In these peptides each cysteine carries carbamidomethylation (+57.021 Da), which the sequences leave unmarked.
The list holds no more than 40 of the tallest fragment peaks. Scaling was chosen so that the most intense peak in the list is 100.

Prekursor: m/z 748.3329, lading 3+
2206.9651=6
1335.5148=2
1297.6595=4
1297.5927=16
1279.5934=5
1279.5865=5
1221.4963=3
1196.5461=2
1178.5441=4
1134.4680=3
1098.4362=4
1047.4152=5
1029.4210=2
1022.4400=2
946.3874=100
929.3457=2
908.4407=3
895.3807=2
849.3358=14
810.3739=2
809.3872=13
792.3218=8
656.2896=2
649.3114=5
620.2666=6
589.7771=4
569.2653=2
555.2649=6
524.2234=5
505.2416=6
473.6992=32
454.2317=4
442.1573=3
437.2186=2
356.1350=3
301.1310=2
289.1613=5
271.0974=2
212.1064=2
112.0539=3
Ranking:
1. KNPNPEEVNSSTPGGDDSENR	confident
PTMs: none; Calculated mass: 2241.9734 Da; Observed mass: 2241.977 Da
Annotated peaks:
- y(9), 946.39
- y(9)++, 473.70
- b(12), 1297.59
- y(8), 849.34
- b(7), 809.39
- y(7), 792.32
- y(4), 505.24
- b(10)++, 555.26
- y(5), 620.27
- y(10)++, 524.22
- y(10), 1047.42
- b(12)-H2O, 1279.59
- y(2), 289.16
- b(12)++, 649.31
- b(11)-H2O++, 589.78
- b(11)-H2O, 1178.54
- internal PGGDD, 442.16
- y(11), 1134.47
- b(8), 908.44
- y(12), 1221.50
- b(4)-NH3, 437.22
- internal PEEVNS, 656.29
- y(17)++, 895.38
- y(9)-NH3, 929.35
- y(10)-H2O, 1029.42
- b(11), 1196.55
- y(13), 1335.51

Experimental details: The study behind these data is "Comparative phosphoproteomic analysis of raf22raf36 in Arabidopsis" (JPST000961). The sample analysed here came from Arabidopsis thaliana. The peptides come from proteins digested with trypsin. MS instrument: TripleTOF 5600.